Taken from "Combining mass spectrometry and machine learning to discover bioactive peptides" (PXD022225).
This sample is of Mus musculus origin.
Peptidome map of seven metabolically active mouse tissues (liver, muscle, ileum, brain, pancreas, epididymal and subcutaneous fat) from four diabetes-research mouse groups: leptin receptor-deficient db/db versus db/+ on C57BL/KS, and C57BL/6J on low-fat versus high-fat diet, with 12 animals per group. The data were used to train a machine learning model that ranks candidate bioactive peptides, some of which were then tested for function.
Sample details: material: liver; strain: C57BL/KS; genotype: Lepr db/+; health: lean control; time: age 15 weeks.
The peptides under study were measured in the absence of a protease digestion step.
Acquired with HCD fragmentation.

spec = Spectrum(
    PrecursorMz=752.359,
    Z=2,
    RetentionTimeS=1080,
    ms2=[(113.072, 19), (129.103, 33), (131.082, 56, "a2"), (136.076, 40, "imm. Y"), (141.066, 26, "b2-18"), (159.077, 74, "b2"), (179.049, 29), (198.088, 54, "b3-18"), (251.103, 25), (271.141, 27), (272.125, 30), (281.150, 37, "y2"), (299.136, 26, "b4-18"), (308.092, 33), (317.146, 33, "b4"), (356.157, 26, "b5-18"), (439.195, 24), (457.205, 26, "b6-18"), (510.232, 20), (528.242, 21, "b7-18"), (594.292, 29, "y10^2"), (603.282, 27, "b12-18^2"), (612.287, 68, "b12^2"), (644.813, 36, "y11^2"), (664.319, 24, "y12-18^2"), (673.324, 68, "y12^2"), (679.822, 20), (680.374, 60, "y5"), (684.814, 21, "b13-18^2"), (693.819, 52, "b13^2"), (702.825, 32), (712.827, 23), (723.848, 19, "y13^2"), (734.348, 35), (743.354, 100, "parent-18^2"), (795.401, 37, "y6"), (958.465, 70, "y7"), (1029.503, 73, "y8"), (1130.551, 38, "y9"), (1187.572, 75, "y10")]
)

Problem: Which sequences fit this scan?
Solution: GTGTGTAYDRKDYV
Confidence: 0.99

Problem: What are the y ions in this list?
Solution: y2, y5, y6, y7, y8, y9, y10, y11, y12 and y13.

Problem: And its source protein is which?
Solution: Claudin-3 (Cldn3, Q9Z0G9), residues 206 to 219.

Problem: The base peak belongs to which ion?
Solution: m/z 743.354 = parent-18^2; the whole peptide after loss of water.

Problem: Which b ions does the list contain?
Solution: b2, b4, b12 and b13.